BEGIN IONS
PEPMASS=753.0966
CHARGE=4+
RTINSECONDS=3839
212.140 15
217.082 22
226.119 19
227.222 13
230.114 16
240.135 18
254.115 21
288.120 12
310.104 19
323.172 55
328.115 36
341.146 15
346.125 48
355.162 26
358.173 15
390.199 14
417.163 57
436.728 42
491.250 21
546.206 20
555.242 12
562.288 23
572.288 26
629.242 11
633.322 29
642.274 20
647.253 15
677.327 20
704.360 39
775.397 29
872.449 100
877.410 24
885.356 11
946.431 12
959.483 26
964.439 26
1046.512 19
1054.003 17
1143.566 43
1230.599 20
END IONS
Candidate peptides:
1. (ac)-SSEAETQQPPQPAADAESPSSPAAAATAGDK, probability 0.99
Modified residues: acetylation on the N-terminus
Intensity explained: 82%
Bonds covered: 17 of 30
Source protein: Y-box-binding protein 1 (ybx1, B5DE31)
Residues the ladder does not order: S1-S2, P9-E17, A28-K31
Ions assigned:
mz,ion
872.449,y10+
417.163,b4+
323.172,int. QPP
346.125,b3+
1143.566,y13+
436.728,y10++
704.360,y8+
328.115,b3-H2O+
775.397,y9+
633.322,y7+
572.288,y13++
959.483,y11+
355.162,int. PAAD
562.288,y6+
217.082,b2+
491.250,y5+
546.206,b5+
1230.599,y14+
1046.512,y12+
226.119,int. QP
240.135,int. PAA
1054.003,y23++
230.114,int. TQ
358.173,int. TQQ
647.253,b6+
390.199,y4+
555.242,int. PAADAE
288.120,int. SEA
885.356,b8-H2O+
629.242,b6-H2O+

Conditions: The sample originates from Danio rerio. Proteolysis: trypsin. How were the ions fragmented? By HCD.